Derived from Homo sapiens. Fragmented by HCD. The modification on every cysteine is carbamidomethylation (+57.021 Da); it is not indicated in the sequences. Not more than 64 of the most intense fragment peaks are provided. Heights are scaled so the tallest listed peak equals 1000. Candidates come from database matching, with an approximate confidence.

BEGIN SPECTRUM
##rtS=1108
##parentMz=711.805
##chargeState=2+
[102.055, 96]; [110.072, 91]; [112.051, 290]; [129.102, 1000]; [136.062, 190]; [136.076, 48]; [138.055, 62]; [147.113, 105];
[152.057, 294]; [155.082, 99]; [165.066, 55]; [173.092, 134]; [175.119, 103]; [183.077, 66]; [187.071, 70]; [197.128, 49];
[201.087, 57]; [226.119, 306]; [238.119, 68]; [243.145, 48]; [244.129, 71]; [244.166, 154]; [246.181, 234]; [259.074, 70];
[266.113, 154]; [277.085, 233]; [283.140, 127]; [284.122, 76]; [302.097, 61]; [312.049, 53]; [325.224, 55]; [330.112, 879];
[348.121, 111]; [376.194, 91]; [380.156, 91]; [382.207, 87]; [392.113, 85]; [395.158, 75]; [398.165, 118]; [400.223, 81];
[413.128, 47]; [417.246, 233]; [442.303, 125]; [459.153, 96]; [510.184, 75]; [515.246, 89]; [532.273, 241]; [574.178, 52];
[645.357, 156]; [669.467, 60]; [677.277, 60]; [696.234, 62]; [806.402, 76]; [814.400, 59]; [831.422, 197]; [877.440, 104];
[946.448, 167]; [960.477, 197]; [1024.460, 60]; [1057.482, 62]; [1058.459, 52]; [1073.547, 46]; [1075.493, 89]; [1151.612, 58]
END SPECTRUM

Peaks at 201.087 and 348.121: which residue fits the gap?
Measured gap 147.034 versus residue mass 147.035: a match to methionine (M) with oxidation.

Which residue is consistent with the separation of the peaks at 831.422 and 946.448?
The gap amounts to 115.026; the matching residue is aspartate (D) at residue mass 115.027.

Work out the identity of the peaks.
246.181: y2
417.246: y4
532.273: y5
645.357: y6
831.422: y8
946.448: y9
1075.493: y10
201.087: b2
348.121: b3
400.223: y4-NH3
515.246: y5-NH3
814.400: y8-NH3
1057.482: y10-H2O
1058.459: y10-NH3
183.077: b2-H2O
284.122: b3-CH4SO
330.112: b3-H2O
459.153: b4-H2O
574.178: b5-H2O
102.055: a1
173.092: a2
302.097: int EDG
392.113: int M(ox)ED

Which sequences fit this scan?
EAM(ox)EDGEIDGNKV (very strong)

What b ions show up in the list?
b2 and b3.

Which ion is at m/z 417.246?
m/z 417.246: y4, the last 4 residues (GNKV), charge 1+.